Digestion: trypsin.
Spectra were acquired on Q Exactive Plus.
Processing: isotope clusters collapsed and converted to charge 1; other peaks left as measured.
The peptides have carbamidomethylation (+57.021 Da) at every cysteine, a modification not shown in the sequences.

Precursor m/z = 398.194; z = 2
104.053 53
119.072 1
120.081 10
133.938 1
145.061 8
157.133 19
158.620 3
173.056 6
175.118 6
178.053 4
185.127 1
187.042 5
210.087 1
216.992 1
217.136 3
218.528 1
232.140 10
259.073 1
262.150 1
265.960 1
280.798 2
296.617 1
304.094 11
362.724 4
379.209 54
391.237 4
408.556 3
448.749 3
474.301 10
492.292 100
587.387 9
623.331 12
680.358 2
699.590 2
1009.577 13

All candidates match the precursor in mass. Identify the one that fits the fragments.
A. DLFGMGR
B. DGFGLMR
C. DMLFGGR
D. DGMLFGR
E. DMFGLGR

D, namely DGMLFGR. Matched ions (b and y): 3 for A, 4 for B, 3 for C, 8 for D and 3 for E.

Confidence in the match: very high
Peak annotations:
175.118,y1+
232.140,y2+
379.209,y3+
492.292,y4+
623.331,y5+
680.358,y6+
173.056,b2+
304.094,b3+
145.061,a2+
104.053,imm. M
120.081,imm. F